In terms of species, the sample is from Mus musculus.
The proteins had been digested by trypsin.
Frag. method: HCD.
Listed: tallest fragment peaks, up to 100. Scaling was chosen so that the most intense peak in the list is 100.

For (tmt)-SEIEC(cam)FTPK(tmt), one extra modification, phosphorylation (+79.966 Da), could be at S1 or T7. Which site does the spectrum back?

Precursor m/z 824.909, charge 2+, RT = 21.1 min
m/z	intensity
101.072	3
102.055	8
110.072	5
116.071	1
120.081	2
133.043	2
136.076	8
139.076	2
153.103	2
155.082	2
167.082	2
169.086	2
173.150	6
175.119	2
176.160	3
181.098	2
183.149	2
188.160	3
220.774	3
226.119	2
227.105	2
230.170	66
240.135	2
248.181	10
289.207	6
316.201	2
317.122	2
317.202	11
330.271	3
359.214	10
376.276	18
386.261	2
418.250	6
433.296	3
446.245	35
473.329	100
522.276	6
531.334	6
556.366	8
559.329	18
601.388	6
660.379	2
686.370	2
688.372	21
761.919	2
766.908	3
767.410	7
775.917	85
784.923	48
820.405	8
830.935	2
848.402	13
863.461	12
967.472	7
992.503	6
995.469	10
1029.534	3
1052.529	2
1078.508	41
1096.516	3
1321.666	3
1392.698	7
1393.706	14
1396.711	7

The answer is T7, corresponding to (tmt)-SEIEC(cam)FT(ph)PK(tmt). The evidence from b2 at 446.245, b3 at 559.329 and b4 at 688.372 fits T7 and not S1.

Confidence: firm, 99%
Peak annotations: {"102.055": "imm(E)", "120.081": "imm(F)", "133.043": "imm(C(cam))", "230.170": "intact tag", "289.207": "a1", "317.202": "b1", "376.276": "y1", "418.250": "a2", "446.245": "b2", "473.329": "y2", "531.334": "a3", "556.366": "y3-H3PO4", "559.329": "b3", "660.379": "a4", "688.372": "b4", "775.917": "prec-H3PO4^2", "820.405": "a5", "848.402": "b5", "863.461": "y5-H3PO4", "967.472": "a6", "992.503": "y6-H3PO4", "995.469": "b6", "1078.508": "b7-H3PO4"}